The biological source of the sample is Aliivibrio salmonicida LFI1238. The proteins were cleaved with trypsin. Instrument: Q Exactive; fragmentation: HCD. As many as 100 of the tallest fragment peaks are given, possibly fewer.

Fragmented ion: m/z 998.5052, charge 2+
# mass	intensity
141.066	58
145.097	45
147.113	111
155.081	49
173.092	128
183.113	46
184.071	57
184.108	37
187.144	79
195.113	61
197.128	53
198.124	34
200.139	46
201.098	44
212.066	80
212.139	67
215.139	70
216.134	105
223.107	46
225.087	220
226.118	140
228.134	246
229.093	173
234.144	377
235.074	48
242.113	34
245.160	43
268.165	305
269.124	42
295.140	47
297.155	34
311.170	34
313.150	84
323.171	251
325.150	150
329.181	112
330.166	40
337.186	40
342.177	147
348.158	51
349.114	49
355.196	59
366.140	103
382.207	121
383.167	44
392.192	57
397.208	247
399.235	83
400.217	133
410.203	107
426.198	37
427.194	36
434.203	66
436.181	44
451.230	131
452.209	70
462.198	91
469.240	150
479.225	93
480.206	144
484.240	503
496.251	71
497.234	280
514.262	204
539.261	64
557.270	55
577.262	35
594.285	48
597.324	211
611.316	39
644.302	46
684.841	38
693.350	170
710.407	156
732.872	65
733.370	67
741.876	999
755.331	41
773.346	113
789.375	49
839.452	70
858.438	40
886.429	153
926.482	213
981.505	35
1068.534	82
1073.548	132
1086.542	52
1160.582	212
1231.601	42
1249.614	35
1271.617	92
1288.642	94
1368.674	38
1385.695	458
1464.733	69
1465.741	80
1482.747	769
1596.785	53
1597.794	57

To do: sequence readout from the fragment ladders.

The precursor m/z of 998.5052 at charge 2+ translates to a neutral mass of 1994.996 Da.

y series, C-terminal residue first, counted from water plus a proton (19.018):
y1 147.113: +128.095 = K
y2 234.144: +87.031 = S
y3 397.208: +163.064 = Y
y4 484.240: +87.032 = S
y5 597.324: +113.084 = L/I
y6 710.407: +113.083 = L/I
y7 839.452: +129.045 = E
y8 926.482: +87.030 = S
y9 1073.548: +147.066 = F
y10 1160.582: +87.034 = S
y11 1288.642: +128.060 = Q
y12 1385.695: +97.053 = P
y13 1482.747: +97.052 = P
y14 1596.785: +114.038 = N
Last y ion to whole peptide (MH+): 399.22 = a stretch of undetermined residues

b ions, from the N-terminus, starting at a proton (1.007):
b2 173.092: +172.085 = possibly A + T (order not shown)
b4 400.217: +227.125 = possibly A + R, or L/I + N, or Q + V (order not shown)
b5 514.262: +114.045 = N
b6 611.316: +97.054 = P

These steps get as far as [172.085 Da][227.125 Da]NPPQSFSELLSYSK, leaving the gaps open. L = Leu or Ile.

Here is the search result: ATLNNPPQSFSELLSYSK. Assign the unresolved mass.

The gap of 172.085 is AT, calculated 172.085.
The gap of 227.125 is LN, calculated 227.127.
The peptide's calculated mass is 1994.995 Da.

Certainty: 99%
Explained peaks: 147.113 -> y1, 234.144 -> y2, 397.208 -> y3, 484.240 -> y4, 597.324 -> y5, 710.407 -> y6, 839.452 -> y7, 926.482 -> y8, 1073.548 -> y9, 1160.582 -> y10, 1288.642 -> y11, 1385.695 -> y12, 693.350 -> y12^2, 1482.747 -> y13, 741.876 -> y13^2, 1596.785 -> y14, 173.092 -> b2, 400.217 -> b4, 514.262 -> b5, 611.316 -> b6, 216.134 -> y2-H2O, 1271.617 -> y11-NH3, 1368.674 -> y12-NH3, 684.841 -> y12-NH3^2, 1464.733 -> y13-H2O, 732.872 -> y13-H2O^2, 733.370 -> y13-NH3^2, 155.081 -> b2-H2O, 268.165 -> b3-H2O, 382.207 -> b4-H2O, 496.251 -> b5-H2O, 497.234 -> b5-NH3, 594.285 -> b6-NH3, 145.097 -> a2, 187.144 -> int TL-CO, 195.113 -> int PP, 197.128 -> int TL-H2O, 198.124 -> int PQ-CO, 200.139 -> int LN-CO, 201.098 -> int NN-CO, 215.139 -> int TL, 226.118 -> int PQ, 228.134 -> int LN, 229.093 -> int NN, 295.140 -> int PQS-H2O, 311.170 -> int TLN-H2O, 313.150 -> int PQS, 323.171 -> int PPQ, 329.181 -> int TLN, 330.166 -> int SEL, 342.177 -> int LNN, 410.203 -> int PPQS, 557.270 -> int PPQSF, 644.302 -> int PPQSFS, 1465.741 -> y13-H2O 13C, 1597.794 -> y14 13C